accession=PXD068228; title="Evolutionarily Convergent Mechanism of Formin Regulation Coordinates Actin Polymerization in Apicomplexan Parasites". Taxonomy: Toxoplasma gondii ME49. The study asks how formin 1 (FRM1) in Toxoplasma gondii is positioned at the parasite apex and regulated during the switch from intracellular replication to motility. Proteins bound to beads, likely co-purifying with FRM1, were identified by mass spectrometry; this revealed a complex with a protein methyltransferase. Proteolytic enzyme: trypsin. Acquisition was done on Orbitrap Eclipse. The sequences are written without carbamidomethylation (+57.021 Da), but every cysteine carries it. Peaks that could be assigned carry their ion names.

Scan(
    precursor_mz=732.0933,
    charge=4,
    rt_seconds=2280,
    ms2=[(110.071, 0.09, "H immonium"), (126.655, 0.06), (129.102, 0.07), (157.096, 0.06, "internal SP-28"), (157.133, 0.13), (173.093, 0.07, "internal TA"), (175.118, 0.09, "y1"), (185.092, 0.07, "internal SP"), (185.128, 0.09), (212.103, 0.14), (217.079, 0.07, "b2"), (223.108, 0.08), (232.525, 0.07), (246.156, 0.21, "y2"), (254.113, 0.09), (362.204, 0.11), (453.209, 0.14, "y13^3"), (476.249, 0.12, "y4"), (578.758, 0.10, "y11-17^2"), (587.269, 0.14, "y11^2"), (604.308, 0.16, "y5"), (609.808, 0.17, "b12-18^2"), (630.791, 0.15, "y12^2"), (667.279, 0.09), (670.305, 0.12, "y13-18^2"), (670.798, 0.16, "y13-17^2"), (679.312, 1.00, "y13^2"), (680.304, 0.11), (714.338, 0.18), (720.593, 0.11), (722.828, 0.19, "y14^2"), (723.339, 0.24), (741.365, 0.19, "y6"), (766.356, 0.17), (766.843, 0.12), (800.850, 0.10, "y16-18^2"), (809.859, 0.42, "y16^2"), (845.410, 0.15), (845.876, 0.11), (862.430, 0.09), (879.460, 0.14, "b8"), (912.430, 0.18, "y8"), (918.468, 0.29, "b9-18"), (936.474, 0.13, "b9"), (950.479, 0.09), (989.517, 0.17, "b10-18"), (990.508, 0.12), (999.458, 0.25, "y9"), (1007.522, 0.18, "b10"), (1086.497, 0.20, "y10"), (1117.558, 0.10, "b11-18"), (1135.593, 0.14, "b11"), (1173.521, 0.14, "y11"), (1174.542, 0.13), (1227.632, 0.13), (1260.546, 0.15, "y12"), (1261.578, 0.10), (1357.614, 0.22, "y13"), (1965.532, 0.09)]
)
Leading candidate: ESLELHGLGAQTASSSPSSSSGNHQTEAR
Assignment confidence: confident
Next best: -
PTMs: none
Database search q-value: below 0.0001
Observed mass: 2924.344 Da
Order taken from the database: E1-S2, L3-L8, T12-A13, G22-N23, T26-E27